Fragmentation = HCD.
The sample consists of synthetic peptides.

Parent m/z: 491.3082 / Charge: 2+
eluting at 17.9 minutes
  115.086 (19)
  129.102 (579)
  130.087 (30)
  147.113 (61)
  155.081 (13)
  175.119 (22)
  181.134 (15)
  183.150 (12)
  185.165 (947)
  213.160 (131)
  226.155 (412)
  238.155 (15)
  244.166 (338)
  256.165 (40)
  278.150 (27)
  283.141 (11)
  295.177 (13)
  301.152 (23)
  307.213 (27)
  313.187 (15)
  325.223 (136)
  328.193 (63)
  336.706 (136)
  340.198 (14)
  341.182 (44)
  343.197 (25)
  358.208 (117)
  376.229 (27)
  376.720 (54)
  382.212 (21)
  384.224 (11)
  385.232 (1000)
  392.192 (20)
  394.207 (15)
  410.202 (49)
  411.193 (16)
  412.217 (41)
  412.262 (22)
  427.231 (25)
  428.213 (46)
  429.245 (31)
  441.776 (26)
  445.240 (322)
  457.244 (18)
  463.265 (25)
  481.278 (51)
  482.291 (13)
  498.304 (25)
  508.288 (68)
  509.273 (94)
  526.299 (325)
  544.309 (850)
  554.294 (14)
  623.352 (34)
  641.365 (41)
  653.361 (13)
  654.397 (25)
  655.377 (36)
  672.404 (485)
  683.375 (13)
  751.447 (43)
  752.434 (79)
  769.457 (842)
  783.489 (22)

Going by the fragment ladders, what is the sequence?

Converting the precursor at m/z 491.3082 (2+) to neutral mass gives 980.602 Da.

Starting from water plus a proton (19.018), the y series reads from the C-terminus:
y1 147.113: +128.095 = K
y2 244.166: +97.053 = P
y3 358.208: +114.042 = N
y4 445.240: +87.032 = S
y5 544.309: +99.069 = V
y6 672.404: +128.095 = K
y7 769.457: +97.053 = P
Taking the last y ion from MH+ leaves 212.15 = a gap that could be L/I + V

So far the sequence reads <212.15>PKVSNPK, with masses in place of the unread parts.

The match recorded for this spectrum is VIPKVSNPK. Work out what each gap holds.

VI accounts for the 212.15 gap (calc. 212.152).
Calculated mass 980.602 Da; observed 980.602 Da.

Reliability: 0.99
Assignments: 129.10 y1-H2O, 130.09 y1-NH3, 147.11 y1, 185.17 a2, 213.16 b2, 226.16 y2-H2O, 244.17 y2, 283.14 int(VSN-H2O), 301.15 int(VSN), 325.22 int(PKV), 328.19 y6-NH3²⁺, 336.71 y6²⁺, 340.20 y3-H2O, 341.18 y3-NH3, 358.21 y3, 376.23 y7-H2O²⁺, 376.72 y7-NH3²⁺, 385.23 y7²⁺, 427.23 y4-H2O, 428.21 y4-NH3, 429.25 int(KVSN), 441.78 y8²⁺, 445.24 y4, 526.30 y5-H2O, 544.31 y5, 623.35 int(PKVSNP), 654.40 y6-H2O, 655.38 y6-NH3, 672.40 y6, 751.45 y7-H2O, 752.43 y7-NH3, 769.46 y7